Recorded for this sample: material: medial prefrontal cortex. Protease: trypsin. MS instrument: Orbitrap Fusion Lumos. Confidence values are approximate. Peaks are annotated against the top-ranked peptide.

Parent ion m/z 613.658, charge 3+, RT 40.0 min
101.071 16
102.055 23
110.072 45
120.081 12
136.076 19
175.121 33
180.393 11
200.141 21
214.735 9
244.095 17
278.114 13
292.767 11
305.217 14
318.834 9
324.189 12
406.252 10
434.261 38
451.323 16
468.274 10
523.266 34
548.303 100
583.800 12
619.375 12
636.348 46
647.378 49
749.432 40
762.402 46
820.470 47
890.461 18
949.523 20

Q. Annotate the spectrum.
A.
101.071  imm(Q)
102.055  imm(E)
136.076  imm(Y)
175.121  y1
244.095  internal DQ
278.114  internal NY
305.217  whole tag
434.261  b1
523.266  y4
548.303  b2
619.375  a3
636.348  y5
647.378  b3
749.432  y6
762.402  b4
820.470  y7
890.461  b5
949.523  y8

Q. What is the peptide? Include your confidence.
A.
- [TMTpro]-ENVDQEALLNYAR, probability 0.99

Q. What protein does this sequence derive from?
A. [F-actin]-monooxygenase MICAL3 (Mical3, Q8CJ19), residues 328 to 340.

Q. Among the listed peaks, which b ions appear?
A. b1, b2, b3, b4 and b5.

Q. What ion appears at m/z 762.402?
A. m/z 762.402 = b4; the first 4 residues (ENVD), charge 1+.

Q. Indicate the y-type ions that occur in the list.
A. y1, y4, y5, y6, y7 and y8.